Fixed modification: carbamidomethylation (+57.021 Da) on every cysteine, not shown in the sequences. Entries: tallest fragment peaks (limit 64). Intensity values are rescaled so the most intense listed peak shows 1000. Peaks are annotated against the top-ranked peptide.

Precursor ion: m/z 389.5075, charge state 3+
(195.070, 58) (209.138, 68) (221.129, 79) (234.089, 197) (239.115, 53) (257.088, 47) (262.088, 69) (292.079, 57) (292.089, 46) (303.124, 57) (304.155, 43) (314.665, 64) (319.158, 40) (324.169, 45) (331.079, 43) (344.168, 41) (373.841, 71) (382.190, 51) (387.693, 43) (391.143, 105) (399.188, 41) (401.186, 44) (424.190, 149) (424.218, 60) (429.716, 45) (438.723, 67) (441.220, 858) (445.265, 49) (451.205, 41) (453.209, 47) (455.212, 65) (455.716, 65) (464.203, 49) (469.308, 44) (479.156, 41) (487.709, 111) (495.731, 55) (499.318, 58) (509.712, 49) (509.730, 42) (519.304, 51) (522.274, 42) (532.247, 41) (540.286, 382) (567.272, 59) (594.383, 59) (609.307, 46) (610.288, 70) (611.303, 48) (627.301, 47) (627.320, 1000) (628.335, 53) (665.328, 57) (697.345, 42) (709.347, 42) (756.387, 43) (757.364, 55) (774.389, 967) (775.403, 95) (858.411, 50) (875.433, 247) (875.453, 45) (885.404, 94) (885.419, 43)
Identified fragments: y3 +HER (441.220) | y4 +V (540.286) | y5 +S (627.320) | y6 +F (774.389) | y6(2+) (387.693) | y7 +T (875.433) | b2 +MC (292.079) | y3-17 (424.190) | y4-18 (522.274) | y5-18 (609.307) | y5-17 (610.288) | y6-17 (757.364) | y7-17 (858.411) | int. SVH (324.169) | int. SVHE (453.209)
Best candidate: MCTFSVHER
Estimated confidence: 99%
Lower-ranked matches: n/a
Modified residues: only the fixed ones; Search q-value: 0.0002; Neutral mass: 1165.501 Da; Residues whose order the peaks leave open: M1-C2, H7-R9

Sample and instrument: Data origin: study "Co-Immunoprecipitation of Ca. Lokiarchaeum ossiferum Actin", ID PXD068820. Species sampled: Candidatus Lokiarchaeum ossiferum. Sample details: material: formaldehyde-crosslinked cell lysate; treatment: anti-Lokiactin antibody pull-down; extract: immunoprecipitation, on-bead digest. The digest was prepared with trypsin. Acquisition was done on timsTOF HT.